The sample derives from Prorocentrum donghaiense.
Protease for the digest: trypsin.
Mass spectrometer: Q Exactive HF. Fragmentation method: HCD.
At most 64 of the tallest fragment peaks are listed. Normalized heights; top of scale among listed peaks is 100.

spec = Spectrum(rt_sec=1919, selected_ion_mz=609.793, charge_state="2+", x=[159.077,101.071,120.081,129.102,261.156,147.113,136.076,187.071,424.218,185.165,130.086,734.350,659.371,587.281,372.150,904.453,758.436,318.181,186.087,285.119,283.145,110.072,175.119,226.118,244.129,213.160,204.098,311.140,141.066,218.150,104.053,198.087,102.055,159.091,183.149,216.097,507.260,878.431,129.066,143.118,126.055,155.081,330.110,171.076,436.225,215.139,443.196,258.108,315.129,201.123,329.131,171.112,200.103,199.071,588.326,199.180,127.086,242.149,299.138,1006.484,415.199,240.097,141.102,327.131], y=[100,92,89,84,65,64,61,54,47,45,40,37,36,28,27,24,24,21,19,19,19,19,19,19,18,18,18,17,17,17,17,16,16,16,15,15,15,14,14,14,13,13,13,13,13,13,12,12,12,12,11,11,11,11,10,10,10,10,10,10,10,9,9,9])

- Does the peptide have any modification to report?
  None.

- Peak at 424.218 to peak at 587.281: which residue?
  Peak-to-peak difference 163.063; matches tyrosine (Y), residue mass 163.063.

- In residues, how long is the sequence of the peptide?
  10 residues in total.

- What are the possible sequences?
  DAQGIFYYNK
P(correct): 0.99

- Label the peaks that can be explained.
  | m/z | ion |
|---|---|
| 147.113 | y1 |
| 261.156 | y2 |
| 424.218 | y3 |
| 587.281 | y4 |
| 734.350 | y5 |
| 904.453 | y7 |
| 187.071 | b2 |
| 315.129 | b3 |
| 372.150 | b4 |
| 129.102 | y1-H2O |
| 130.086 | y1-NH3 |
| 244.129 | y2-NH3 |
| 159.077 | a2 |
| 143.118 | internal GI-CO |
| 171.112 | internal GI |
| 186.087 | internal QG |
| 200.103 | internal AQ |
| 283.145 | internal FY-CO |
| 299.138 | internal YY-CO |
| 311.140 | internal FY |
| 318.181 | internal GIF |
| 327.131 | internal YY |
| 101.071 | imm(Q) |
| 120.081 | imm(F) |
| 136.076 | imm(Y) |

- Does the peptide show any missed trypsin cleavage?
  No missed cleavages.